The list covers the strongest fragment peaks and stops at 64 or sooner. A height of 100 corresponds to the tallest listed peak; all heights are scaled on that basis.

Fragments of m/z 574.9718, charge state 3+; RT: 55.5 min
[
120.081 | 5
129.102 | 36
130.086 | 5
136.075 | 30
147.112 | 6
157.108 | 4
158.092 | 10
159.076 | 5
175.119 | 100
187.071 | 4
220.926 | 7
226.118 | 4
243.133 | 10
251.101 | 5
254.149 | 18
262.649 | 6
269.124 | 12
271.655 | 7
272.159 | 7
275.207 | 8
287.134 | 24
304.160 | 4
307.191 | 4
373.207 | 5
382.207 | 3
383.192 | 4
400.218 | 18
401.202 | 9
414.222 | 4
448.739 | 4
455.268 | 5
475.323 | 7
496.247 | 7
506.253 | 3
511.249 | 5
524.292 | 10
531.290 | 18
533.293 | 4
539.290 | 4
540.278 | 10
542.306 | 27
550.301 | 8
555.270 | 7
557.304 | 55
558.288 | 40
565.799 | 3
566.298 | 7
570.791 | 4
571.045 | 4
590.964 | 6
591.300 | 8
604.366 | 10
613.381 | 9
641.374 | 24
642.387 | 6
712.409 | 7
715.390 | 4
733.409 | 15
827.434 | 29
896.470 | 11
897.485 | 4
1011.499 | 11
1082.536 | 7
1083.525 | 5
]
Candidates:
* VRQASVADYEETVKK | 99%
Theoretical neutral mass: 1721.8948 Da | Error: -0.7 ppm | Cleavages seen: 10 of 14 | Protein match: Alpha-aminoadipic semialdehyde dehydrogenase (ALDH7A1, P49419) | Position in protein: 80-94 | Measured neutral mass: 1721.894 Da | Order not shown by the fragments: V1-A4, T12-V13
Marked peaks:
129.102 → y1-H2O
136.075 → imm(Y)
827.434 → b8
542.306 → b5
287.134 → QAS internal
641.374 → b6
733.409 → y6
269.124 → QAS-H2O internal
1011.499 → y8
896.470 → y7
604.366 → y5
524.292 → b5-H2O
613.381 → a6
275.207 → y2
591.300 → y10^2
475.323 → y4
712.409 → b7
1082.536 → y9
271.655 → b5^2
147.112 → y1
262.649 → b5-H2O^2
120.081 → b2-NH3^2
455.268 → b4
130.086 → y1-NH3
448.739 → y7^2
414.222 → b8^2
506.253 → y8^2

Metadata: The study's record names Homo sapiens and Mus musculus. The proteins underwent trypsin digestion. The instrument used was Q Exactive.